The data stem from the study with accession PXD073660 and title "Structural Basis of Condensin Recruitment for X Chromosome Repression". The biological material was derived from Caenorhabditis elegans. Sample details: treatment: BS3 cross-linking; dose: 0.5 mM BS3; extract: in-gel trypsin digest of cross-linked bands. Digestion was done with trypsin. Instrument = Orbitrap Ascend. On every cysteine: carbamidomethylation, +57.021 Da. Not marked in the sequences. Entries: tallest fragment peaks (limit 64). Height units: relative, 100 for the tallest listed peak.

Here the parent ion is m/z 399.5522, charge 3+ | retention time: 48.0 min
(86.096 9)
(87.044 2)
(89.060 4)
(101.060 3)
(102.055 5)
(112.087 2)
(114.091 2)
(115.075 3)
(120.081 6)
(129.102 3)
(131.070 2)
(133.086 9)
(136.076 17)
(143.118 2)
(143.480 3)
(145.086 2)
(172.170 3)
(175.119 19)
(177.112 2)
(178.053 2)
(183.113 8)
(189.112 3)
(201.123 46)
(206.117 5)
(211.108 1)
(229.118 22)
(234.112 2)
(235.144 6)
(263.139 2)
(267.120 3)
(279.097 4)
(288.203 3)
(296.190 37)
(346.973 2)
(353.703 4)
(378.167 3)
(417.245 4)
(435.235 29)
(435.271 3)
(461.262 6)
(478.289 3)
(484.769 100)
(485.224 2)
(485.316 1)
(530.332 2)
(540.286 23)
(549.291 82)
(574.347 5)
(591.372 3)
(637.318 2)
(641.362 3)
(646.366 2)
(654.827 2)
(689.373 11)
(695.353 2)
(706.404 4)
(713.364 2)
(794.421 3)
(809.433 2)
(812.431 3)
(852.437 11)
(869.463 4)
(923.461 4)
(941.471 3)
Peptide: VEVYDIFRR (secure, 99%)
Modified residues: none
Calculated monoisotopic mass: 1195.6350 Da
Error: -0.2 ppm
Explained intensity: 81%
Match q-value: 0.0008
From protein: Condensin complex subunit 1 (dpy-28, Q9U2M1)
Protein positions: 553-561
Order taken from the database: F7-R8
Assigned peaks: 86.096 (immonium L/I) | 102.055 (immonium E) | 112.087 (immonium R-17) | 120.081 (immonium F) | 136.076 (immonium Y) | 175.119 (y1) | 201.123 (a2) | 211.108 (b2-18) | 229.118 (b2) | 235.144 (internal VY-28) | 263.139 (internal VY) | 279.097 (internal YD) | 296.190 (y4(2+)) | 353.703 (y5(2+)) | 378.167 (internal VYD) | 435.235 (y6(2+)) | 461.262 (y3-17) | 478.289 (y3) | 484.769 (y7(2+)) | 540.286 (y8-18(2+)) | 549.291 (y8(2+)) | 574.347 (y4-17) | 591.372 (y4) | 689.373 (y5-17) | 706.404 (y5) | 852.437 (y6-17) | 869.463 (y6)